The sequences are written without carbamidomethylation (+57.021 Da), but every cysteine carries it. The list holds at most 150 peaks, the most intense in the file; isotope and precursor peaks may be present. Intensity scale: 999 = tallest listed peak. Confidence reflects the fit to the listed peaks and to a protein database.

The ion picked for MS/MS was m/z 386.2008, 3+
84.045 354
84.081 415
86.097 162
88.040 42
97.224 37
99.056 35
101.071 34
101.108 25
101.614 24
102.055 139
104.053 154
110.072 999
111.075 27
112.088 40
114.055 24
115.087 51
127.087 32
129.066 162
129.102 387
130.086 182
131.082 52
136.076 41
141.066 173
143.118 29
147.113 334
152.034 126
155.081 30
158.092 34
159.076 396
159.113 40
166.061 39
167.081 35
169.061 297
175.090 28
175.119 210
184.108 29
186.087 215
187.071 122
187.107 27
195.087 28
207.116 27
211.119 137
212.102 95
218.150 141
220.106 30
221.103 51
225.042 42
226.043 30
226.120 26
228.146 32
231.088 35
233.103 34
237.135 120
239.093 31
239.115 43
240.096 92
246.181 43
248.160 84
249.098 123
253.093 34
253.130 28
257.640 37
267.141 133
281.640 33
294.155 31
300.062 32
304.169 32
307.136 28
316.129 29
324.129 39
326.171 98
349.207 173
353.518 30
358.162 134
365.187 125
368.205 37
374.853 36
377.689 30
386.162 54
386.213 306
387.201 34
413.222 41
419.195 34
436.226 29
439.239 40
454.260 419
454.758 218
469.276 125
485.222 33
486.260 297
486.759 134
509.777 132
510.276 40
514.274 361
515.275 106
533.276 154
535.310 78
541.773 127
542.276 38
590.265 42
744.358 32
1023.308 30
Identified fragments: 84.045: Imm-Q-NH3, 84.081: Imm-K-NH3, 101.071: Imm-Q, 101.108: Imm-K, 104.053: Imm-M, 112.088: Imm-R-NH3, 129.102: y1-H2O+, 130.086: y1-NH3+, 147.113: y1+, 158.092: a2+, 169.061: b2-NH3+, 186.087: b2+, 207.116: b4++, 218.150: y2+, 239.115: b3-H2O+, 240.096: b3-NH3+, 267.141: y5++, 365.187: y3+, 368.205: int. RPN, 413.222: b4+, 419.195: y4-NH3+, 436.226: y4+, 439.239: int. ARPN, 454.260: y9-CH4SO++, 454.758: y9-CH4SO++ iso1, 469.276: y5-CH4SO+, 486.260: y9++, 486.759: y9++ iso1, 533.276: y5+, 541.773: y10-NH3++, 542.276: y10-NH3++ iso1
Call: GQARPNPAM(+15.99)AK
Assignment confidence: 99%
Mods: oxidation on M9; Elemental formula: C47H81N17O15S; Calculated mass: 1155.5819 Da; Precursor mass error: -1.1 ppm; Share of listed intensity explained: 44%; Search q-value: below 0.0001; Measured neutral mass: 1155.581 Da; Order not fixed by the main ion series: G1-Q2, A3-R4, P5-N6

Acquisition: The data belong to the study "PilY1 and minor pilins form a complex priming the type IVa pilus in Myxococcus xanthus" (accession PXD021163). Sampled organism(s): Myxococcus xanthus DK 1622. Conditions of this sample: strain: DK1622 derivative. Proteins were proteolysed with trypsin. Instrument used: Q Exactive.